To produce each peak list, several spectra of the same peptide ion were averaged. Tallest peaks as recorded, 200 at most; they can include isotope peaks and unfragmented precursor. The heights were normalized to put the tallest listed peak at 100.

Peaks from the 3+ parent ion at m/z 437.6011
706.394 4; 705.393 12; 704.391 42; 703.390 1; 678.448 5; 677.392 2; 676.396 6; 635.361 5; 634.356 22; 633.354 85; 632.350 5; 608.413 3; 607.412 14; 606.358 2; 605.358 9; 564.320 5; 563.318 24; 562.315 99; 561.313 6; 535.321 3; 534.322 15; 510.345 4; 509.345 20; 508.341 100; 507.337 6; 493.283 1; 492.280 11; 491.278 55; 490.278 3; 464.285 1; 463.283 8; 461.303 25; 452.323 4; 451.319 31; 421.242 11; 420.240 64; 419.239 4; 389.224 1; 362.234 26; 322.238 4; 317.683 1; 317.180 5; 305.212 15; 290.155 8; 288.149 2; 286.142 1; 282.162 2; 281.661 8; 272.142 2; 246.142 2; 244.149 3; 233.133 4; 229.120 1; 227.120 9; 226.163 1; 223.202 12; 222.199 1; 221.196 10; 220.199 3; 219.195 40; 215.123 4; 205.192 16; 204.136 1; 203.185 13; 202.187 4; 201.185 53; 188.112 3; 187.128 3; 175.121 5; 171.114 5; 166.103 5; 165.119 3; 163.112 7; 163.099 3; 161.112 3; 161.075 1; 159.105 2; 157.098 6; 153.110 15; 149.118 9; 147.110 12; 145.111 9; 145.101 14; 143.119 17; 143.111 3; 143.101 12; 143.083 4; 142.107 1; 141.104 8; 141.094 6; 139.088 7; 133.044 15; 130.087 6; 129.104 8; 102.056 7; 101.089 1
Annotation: 451.319 is y1+, 226.163 is y1++, 508.341 is y2+, 607.412 is y3+, 678.448 is y4+, 420.240 is b1+, 491.278 is b2+, 562.315 is b3+, 633.354 is b4+, 704.391 is b5+, 463.283 is a2+, 534.322 is a3+, 605.358 is a4+, 676.396 is a5+, 129.104 is internal VG-CO, 143.083 is internal AA, 143.119 is internal AV-CO, 157.098 is internal VG, 171.114 is internal AV, 305.212 is cleaved tag, 421.242 is b1+ M+1, 452.323 is y1+ M+1, 464.285 is a2+ M+1, 492.280 is b2+ M+1, 493.283 is b2+ M+2, 509.345 is y2+ M+1, 510.345 is y2+ M+2, 535.321 is a3+ M+1, 563.318 is b3+ M+1, 564.320 is b3+ M+2, 606.358 is a4+ M+1, 608.413 is y3+ M+1, 634.356 is b4+ M+1, 635.361 is b4+ M+2, 677.392 is a5+ M+1, 705.393 is b5+ M+1, 706.394 is b5+ M+2
Proposed peptide: (itraq8)-DAAAAVGK(itraq8)
Confidence: 99%
Alternatives: none in contention
Molecular formula: C43[13C]14H99N15[15N]2O17 | Calculated monoisotopic mass: 1309.7815 Da | Bonds covered: 7 of 7 | Protein: Large ribosomal subunit protein uL18 (rplR, P0C018) | Species: Escherichia coli

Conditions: Sample species: Escherichia coli. Fragmentation mode: HCD.